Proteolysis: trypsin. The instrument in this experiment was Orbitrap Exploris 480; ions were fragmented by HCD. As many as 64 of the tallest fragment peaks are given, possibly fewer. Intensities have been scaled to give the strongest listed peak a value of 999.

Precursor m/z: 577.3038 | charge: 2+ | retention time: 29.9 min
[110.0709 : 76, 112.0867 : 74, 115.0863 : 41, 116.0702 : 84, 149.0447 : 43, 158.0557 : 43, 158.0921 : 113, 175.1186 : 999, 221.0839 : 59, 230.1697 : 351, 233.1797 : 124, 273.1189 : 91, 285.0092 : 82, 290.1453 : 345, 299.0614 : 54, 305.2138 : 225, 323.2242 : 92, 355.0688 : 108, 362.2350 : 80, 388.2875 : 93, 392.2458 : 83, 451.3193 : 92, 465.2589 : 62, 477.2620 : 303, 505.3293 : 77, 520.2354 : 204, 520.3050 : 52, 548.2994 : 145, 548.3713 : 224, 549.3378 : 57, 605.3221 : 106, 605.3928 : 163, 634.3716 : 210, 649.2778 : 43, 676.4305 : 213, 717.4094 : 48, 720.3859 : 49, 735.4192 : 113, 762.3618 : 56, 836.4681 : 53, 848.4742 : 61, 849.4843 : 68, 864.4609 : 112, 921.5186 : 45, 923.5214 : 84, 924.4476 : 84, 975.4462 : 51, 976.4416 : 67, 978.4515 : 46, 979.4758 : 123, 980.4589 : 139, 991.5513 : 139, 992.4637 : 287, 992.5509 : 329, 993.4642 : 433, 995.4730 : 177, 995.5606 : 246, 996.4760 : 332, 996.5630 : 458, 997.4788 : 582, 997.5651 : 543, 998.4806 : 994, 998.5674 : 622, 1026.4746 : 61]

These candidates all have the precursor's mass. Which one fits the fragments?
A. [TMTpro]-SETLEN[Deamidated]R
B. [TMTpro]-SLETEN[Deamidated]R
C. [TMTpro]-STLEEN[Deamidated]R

The peptide is [TMTpro]-SLETEN[Deamidated]R (B).

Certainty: 0.99
Ions assigned: 175.1186 (y1+), 290.1453 (y2+), 520.2354 (y4+), 649.2778 (y5+), 762.3618 (y6+), 392.2458 (b1+), 505.3293 (b2+), 634.3716 (b3+), 735.4192 (b4+), 864.4609 (b5+), 158.0921 (y1-NH3+), 273.1189 (y2-NH3+), 717.4094 (b4-H2O+), 836.4681 (a5+), 112.0867 (immonium R-NH3), 305.2138 (cleaved tag)